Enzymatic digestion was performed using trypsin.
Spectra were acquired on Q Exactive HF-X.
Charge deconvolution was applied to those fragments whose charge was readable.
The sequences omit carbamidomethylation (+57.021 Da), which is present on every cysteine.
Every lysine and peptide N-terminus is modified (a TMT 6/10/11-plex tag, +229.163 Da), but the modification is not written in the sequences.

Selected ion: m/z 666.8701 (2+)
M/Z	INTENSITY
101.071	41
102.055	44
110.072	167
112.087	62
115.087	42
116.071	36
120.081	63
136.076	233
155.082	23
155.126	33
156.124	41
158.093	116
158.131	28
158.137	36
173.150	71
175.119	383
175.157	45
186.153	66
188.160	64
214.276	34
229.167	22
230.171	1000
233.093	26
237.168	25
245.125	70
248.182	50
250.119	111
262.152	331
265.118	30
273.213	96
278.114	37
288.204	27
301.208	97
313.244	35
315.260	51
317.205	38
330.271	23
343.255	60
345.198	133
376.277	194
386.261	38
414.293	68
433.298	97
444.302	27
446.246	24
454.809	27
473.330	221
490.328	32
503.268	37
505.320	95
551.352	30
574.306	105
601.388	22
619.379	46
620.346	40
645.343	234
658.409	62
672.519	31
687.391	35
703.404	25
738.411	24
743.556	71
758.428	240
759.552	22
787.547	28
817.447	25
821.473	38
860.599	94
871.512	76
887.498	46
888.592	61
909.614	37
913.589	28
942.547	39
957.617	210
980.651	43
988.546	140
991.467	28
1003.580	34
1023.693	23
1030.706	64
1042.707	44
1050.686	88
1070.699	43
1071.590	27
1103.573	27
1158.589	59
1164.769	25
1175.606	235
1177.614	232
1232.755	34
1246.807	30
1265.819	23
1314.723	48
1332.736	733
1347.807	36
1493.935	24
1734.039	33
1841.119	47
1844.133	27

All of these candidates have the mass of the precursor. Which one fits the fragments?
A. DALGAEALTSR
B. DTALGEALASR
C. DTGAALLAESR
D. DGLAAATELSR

C, DTGAALLAESR.

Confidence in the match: 99%
Fragment matches: {"175.119": "y(1)", "262.152": "y(2)", "887.498": "y(9)", "988.546": "y(10)", "345.198": "b(1)", "446.246": "b(2)", "503.268": "b(3)", "574.306": "b(4)", "645.343": "b(5)", "758.428": "b(6)", "871.512": "b(7)", "942.547": "b(8)", "1071.590": "b(9)", "158.093": "y(1)-NH3", "245.125": "y(2)-NH3", "317.205": "a(1)", "1332.736": "p", "102.055": "imm(E)", "112.087": "imm(R-NH3)", "230.171": "intact tag"}